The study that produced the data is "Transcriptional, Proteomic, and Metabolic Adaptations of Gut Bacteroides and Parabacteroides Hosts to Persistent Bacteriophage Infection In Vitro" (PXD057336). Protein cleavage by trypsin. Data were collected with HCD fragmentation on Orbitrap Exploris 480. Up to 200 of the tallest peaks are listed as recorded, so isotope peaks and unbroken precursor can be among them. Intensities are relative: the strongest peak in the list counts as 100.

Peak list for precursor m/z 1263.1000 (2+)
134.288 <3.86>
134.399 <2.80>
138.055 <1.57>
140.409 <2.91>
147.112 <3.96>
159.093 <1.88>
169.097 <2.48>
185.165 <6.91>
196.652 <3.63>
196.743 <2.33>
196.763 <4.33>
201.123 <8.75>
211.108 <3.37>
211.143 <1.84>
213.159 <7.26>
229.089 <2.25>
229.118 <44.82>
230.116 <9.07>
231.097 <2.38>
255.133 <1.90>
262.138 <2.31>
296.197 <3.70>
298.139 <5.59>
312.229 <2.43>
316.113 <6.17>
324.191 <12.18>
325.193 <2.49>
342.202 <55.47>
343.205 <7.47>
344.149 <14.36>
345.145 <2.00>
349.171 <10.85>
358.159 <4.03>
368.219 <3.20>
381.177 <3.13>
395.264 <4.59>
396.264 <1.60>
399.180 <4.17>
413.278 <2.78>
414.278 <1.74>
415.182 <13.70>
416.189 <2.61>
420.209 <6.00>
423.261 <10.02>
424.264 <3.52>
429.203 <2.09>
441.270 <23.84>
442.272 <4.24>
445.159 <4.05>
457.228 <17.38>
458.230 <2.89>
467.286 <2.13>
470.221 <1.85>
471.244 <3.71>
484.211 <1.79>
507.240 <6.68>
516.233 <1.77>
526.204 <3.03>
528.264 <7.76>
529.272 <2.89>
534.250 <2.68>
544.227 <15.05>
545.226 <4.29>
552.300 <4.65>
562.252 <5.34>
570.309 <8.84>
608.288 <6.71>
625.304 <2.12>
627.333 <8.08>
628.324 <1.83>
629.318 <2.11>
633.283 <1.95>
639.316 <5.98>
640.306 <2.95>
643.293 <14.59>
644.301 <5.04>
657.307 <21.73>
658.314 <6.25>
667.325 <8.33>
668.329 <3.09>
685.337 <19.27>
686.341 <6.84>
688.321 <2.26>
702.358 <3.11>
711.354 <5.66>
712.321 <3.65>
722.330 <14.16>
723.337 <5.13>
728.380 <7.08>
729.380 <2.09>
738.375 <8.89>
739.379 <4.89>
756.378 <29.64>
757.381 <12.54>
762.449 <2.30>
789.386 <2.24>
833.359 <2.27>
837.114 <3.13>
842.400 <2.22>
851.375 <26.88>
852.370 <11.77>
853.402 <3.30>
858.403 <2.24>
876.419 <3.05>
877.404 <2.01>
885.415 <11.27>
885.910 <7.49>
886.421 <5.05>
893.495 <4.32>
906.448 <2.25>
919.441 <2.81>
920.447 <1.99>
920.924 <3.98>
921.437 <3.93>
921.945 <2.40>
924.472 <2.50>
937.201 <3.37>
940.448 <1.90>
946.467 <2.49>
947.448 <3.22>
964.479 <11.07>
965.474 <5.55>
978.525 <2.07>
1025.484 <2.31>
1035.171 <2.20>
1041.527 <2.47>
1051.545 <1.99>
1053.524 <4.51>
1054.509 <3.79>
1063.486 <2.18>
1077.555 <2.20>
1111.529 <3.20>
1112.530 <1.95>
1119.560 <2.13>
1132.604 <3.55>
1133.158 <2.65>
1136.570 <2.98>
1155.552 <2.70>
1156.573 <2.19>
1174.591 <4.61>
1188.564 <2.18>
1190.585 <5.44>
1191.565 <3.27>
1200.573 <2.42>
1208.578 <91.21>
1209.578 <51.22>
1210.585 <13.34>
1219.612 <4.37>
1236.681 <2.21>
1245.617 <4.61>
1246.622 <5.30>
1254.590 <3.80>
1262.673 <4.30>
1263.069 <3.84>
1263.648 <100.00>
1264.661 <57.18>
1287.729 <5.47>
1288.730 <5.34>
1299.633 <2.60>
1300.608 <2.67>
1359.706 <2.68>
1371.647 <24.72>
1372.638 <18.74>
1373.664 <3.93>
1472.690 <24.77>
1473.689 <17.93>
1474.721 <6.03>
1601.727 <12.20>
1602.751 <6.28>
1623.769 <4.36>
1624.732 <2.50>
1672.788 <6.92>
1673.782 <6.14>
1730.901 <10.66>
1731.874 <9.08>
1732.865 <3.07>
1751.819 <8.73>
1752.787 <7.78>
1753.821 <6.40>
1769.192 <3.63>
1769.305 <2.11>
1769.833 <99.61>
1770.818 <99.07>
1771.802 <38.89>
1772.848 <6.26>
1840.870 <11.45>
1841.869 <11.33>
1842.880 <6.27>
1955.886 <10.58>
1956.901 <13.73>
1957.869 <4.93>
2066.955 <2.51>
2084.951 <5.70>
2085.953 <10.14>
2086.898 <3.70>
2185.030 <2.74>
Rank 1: EVIVEDAPAETYPFIENTSASDK (prob. 0.99)
Theoretical neutral mass: 2524.1857 Da
Bond coverage: 19 of 22
Residues whose order the peaks leave open: E1-V2, P8-A9, F14-I15
Annotated peaks: 1769.83 y16, 1208.58 y11, 342.20 b3, 1209.58 y11 M+1, 229.12 b2, 756.38 b7, 851.38 y8, 1472.69 y13, 1371.65 y12, 441.27 b4, 685.34 b6, 1473.69 y13 M+1, 457.23 int IVED, 722.33 y7, 1956.90 y18 M+1, 415.18 int VEDA, 1210.59 y11 M+2, 757.38 b7 M+1, 1601.73 y14, 324.19 b3-H2O, 1840.87 y17, 1841.87 y17 M+1, 885.42 y16 2+, 349.17 y3, 1955.89 y18, 2085.95 y19 M+1, 423.26 b4-H2O, 738.38 b7-H2O, 570.31 b5, 201.12 a2, 1751.82 y16-H2O, 667.33 b6-H2O, 1752.79 y16-NH3, 885.91 y16 2+ M+1, 343.21 b3 M+1, 213.16 int VI, 728.38 a7, 185.17 int VI-CO, 686.34 b6 M+1, 608.29 y6, 507.24 y5, 1842.88 y17 M+2, 316.11 int EDA, 420.21 y4, 2084.95 y19, 298.14 int PAE, 562.25 int PAETY, 723.34 y7 M+1, 739.38 b7-H2O M+1, 552.30 b5-H2O, 442.27 b4 M+1, 920.92 y17 2+, 147.11 y1, 1254.59 parent-NH3 2+, 424.26 b4-H2O M+1, 211.11 b2-H2O, 1191.57 y11-NH3, 1111.53 y10, 668.33 b6-H2O M+1, 876.42 y16-H2O 2+, 458.23 int IVED M+1, 413.28 a4, 924.47 b9, 325.19 b3-H2O M+1, 169.10 int AP, 312.23 int VIV, 231.10 int ET, 262.14 y2, 833.36 y8-H2O, 906.45 b9-H2O, 729.38 a7 M+1, 1112.53 y10 M+1